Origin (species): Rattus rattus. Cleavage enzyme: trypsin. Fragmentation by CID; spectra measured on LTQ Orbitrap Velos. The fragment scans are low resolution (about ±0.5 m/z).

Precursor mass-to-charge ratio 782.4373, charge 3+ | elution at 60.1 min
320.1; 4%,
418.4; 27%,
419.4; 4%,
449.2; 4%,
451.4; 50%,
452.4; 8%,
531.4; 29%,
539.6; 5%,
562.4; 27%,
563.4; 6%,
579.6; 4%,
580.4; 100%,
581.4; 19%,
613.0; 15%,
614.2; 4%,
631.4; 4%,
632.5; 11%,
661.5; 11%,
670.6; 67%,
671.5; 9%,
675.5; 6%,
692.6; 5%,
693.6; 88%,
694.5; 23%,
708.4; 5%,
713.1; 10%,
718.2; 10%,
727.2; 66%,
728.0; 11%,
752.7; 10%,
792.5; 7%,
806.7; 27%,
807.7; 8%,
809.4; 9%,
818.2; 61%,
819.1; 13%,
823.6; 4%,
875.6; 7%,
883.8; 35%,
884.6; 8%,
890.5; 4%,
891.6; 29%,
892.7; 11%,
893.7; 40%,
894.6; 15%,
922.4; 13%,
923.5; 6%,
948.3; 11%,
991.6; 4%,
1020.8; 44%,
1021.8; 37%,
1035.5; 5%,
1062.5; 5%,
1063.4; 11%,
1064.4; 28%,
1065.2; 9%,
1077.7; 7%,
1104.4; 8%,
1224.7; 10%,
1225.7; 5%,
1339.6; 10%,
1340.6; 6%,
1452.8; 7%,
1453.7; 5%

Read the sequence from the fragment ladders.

At charge 3+, a precursor m/z of 782.4373 gives a neutral mass of 2344.290 Da.

The y ladder begins at 19.018 (water plus a proton) and is read from the C-terminus:
y1 451.4: +432.4 = K(+304.21)
y2 580.4: +129.0 = E
y3 693.6: +113.2 = L/I
y4 806.7: +113.1 = L/I
y5 893.7: +87.0 = S
Remainder from the last y ion to MH+: 1451.6 = an open gap

From a start of one proton (1.007), the b ions read from the N-terminal end:
b1 418.4: +417.4 = L/I with the terminal +304.21
b2 531.4: +113.0 = L/I
b3 632.5: +101.1 = T
b4 792.5: +160.0 = C(+57.02)
b5 891.6: +99.1 = V
b6 1020.8: +129.2 = E
b7 1077.7: +56.9 = G
b8 1224.7: +147.0 = possibly F, or M(+15.99)
b9 1339.6: +114.9 = D
b10 1452.8: +113.2 = L/I

So far the sequence reads [+304.2054]-LLTC[+57.0215]VEG<147.0>DLSLLEK[+304.2054], with masses in place of the unread parts. I and L are not distinguished.

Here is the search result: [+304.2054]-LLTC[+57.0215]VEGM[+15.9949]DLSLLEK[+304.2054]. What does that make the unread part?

M[+15.9949] weighs 147.035, for the gap of 147.0.
Whole peptide: calculated 2344.284 Da, measured 2344.290.

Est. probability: 99%
Fragment assignments: b1 = 418.4 | b1 13C = 419.4 | y1 = 451.4 | y1 13C = 452.4 | b2 = 531.4 | b7 2+ = 539.6 | y2-H2O = 562.4 | y2 = 580.4 | y2 13C = 581.4 | b8 2+ = 613.0 | b3 = 632.5 | b9-H2O 2+ = 661.5 | b9 2+ = 670.6 | y3-H2O = 675.5 | y3 = 693.6 | y3 13C = 694.5 | b10-H2O 2+ = 718.2 | b10 2+ = 727.2 | b4 = 792.5 | y4 = 806.7 | y4 13C = 807.7 | b12-H2O 2+ = 818.2 | b13 2+ = 883.8 | b5 = 891.6 | b5 13C = 892.7 | y5 = 893.7 | y5 13C = 894.6 | b14 2+ = 948.3 | b6 = 1020.8 | b7 = 1077.7 | b8 = 1224.7 | b8 13C = 1225.7 | b9 = 1339.6 | b9 13C = 1340.6 | b10 = 1452.8 | b10 13C = 1453.7